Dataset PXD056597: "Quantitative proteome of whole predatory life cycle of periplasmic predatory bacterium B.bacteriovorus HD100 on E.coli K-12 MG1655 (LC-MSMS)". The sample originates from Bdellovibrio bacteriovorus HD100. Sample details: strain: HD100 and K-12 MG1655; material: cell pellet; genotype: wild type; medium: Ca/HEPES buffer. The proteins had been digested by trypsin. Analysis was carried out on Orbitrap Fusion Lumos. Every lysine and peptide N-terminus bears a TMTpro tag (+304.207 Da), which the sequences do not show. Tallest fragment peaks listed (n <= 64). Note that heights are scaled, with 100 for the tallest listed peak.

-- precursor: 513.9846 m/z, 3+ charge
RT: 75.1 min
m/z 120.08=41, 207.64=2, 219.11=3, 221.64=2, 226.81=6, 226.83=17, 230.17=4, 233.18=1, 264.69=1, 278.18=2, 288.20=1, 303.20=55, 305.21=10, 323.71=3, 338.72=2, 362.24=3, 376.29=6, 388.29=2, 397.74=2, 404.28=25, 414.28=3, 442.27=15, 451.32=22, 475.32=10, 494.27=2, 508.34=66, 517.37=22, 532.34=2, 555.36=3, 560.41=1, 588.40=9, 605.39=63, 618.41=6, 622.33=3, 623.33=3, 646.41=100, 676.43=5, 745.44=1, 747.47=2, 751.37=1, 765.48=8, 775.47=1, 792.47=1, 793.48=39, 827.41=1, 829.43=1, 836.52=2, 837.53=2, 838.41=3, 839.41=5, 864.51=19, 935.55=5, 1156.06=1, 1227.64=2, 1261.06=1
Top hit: VLEFAAPGK
Estimated confidence: 0.99
Modified residues: only the fixed ones | Molecular formula: C60[13C]14H120N12[15N]4O18 | Precursor mass error: +0.1 ppm | Cleavages seen: 8 of 8 | Organism: Bdellovibrio bacteriovorus | Neutral mass: 1538.932 Da | Order taken from the database: none
Peak identities: 120.08 is imm F | 219.11 is int(FA) | 303.20 is y3++ | 305.21 is tag ion | 338.72 is y4++ | 376.29 is a1+ | 404.28 is b1+ | 451.32 is y1+ | 508.34 is y2+ | 517.37 is b2+ | 605.39 is y3+ | 618.41 is a3+ | 646.41 is b3+ | 676.43 is y4+ | 747.47 is y5+ | 765.48 is a4+ | 775.47 is b4-H2O+ | 793.48 is b4+ | 836.52 is a5+ | 864.51 is b5+ | 935.55 is b6+
Probably co-isolated: GLLLSENGYLR [z=3] - 288.20 is y2+ | 475.32 is b2+ | 588.40 is b3+ | 622.33 is y5+ | 751.37 is y6+ | 838.41 is y7+